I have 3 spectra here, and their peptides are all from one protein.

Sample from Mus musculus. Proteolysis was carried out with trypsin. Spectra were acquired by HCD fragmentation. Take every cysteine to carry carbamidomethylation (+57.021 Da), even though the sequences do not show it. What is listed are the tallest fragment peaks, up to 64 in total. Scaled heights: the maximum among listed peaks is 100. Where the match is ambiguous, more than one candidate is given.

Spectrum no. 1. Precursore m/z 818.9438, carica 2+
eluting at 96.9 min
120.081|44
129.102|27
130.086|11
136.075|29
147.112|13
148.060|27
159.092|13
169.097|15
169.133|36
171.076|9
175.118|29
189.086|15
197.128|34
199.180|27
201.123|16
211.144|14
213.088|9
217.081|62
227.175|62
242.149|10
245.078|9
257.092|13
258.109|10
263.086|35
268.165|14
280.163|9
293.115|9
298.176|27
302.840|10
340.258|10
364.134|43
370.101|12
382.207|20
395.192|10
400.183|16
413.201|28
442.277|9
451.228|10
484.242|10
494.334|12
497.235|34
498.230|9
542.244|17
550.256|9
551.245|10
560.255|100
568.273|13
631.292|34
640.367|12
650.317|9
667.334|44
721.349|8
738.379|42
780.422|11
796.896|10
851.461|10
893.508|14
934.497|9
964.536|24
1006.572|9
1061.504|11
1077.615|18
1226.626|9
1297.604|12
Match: ILIPGINDAVAPVTDE (0.99)
Fragment matches:
560.255: y5
227.175: b2
364.134: y3
263.086: y2
497.235: int(PGIND)
631.292: y6
413.201: int(PVTD)
199.180: a2
298.176: int(PVT)
148.060: y1
382.207: int(PGIN)
542.244: y5-H2O
400.183: int(GIND)
268.165: int(IPG)
568.273: int(PGINDA)
494.334: b5
340.258: b3
242.149: int(AVA)
280.163: int(PVT-H2O)
245.078: y2-H2O

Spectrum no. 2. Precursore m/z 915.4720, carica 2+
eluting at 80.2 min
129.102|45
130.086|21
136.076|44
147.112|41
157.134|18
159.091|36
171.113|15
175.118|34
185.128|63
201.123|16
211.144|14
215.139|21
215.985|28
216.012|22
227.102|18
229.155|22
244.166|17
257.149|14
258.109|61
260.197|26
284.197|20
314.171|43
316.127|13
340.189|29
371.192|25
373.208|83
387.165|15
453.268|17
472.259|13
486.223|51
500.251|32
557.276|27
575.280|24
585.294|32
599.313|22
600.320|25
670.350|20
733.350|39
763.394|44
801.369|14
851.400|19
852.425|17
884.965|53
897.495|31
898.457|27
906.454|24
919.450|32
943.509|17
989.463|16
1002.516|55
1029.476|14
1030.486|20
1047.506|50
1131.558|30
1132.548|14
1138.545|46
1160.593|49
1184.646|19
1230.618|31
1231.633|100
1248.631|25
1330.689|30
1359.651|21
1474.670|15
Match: LAEWVAIQSVSAW[+15.9949]PEK (0.90)
Fragment matches:
1231.633: y11
373.208: y3
185.128: b2
1047.506: y9
1160.593: y10
129.102: y1-H2O
314.171: b3
147.112: y1
733.350: y6
159.091: immonium W
919.450: y8
500.251: b4
1330.689: y12
557.276: y4-H2O
575.280: y4
599.313: b5
130.086: y1-NH3
284.197: int(VAI)
1030.486: y9-NH3
670.350: b6
1184.646: b11
227.102: int(PE)
157.134: a2
387.165: int(AEW)
171.113: int(VA)
316.127: int(EW)

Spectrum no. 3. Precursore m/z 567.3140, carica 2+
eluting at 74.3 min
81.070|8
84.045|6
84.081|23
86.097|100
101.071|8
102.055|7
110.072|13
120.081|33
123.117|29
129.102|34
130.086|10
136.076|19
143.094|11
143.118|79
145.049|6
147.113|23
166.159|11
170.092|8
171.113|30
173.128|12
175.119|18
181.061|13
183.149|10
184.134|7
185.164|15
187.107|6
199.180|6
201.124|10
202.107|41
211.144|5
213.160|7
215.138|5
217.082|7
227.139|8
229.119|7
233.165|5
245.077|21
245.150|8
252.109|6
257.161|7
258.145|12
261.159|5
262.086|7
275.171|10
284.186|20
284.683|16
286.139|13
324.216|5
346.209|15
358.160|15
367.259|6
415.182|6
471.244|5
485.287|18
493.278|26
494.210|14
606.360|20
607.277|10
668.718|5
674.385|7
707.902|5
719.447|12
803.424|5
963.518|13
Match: GLDELIFAQK (0.99)
Fragment matches:
86.097: immonium L/I
143.118: a2
129.102: y1-H2O
120.081: immonium F
171.113: b2
493.278: y4
84.081: immonium K-NH3
147.113: y1
245.077: int(DE)
606.360: y5
358.160: int(LDE)
346.209: y3
963.518: y8
286.139: b3
719.447: y6
258.145: a3
275.171: y2
130.086: y1-NH3
201.124: int(LD-CO)
101.071: immonium Q
102.055: immonium E
257.161: y2-H2O
229.119: int(LD)
217.082: int(DE-CO)
84.045: immonium E-H2O
415.182: b4
233.165: int(IF-CO)
261.159: int(IF)
471.244: int(LDEL)

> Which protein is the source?
Cytosolic non-specific dipeptidase (Cndp2, Q9D1A2).

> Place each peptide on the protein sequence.
LAEWVAIQSVSAWPEK (22-37), GLDELIFAQK (172-181), ILIPGINDAVAPVTDE (257-272).

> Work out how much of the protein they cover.
A total of 42 of 475 residues (9%).